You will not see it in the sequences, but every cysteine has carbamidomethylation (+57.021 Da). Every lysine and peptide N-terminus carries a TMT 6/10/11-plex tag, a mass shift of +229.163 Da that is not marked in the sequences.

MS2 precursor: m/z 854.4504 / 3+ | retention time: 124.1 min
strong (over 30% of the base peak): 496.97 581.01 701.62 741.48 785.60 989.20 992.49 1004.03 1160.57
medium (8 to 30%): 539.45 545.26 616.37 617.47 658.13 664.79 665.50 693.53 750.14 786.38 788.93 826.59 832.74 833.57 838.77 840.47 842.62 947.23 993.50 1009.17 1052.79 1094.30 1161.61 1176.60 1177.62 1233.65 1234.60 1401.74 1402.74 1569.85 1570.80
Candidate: SLWSSLCLGPAPAPPGPVSPEGR (90%)
Modified residues: only the fixed ones
Monoisotopic mass: 2560.3311 Da
Precursor mass error: -0.7 ppm
Matched intensity: 75%
Bonds covered: 7 of 22
Peak annotations: y7 741.48, y10++ 496.97, b13++ 785.60, y10 992.49, b11++ 701.62, y12 1160.57, y12++ 581.01, y15++ 693.53, b13 1569.85, y10 M+1 993.50, y12 M+1 1161.61, y16++ or b12++ 750.14, b13 M+1 1570.80, y14++ 664.79, b9 1233.65, b11 1401.74, y5 545.26, b11 M+1 1402.74, b9 M+1 1234.60, b8 1176.60, b9++ 617.47, b8 M+1 1177.62, b18++ 1009.17, b3 or y13++ 616.37, b19++ 1052.79

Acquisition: The sample originates from Homo sapiens. Recorded for this sample: fraction: 2. Digest: trypsin. How were the spectra acquired? On Orbitrap Fusion Lumos, using CID. Expect fragment mass errors of up to 0.5 m/z.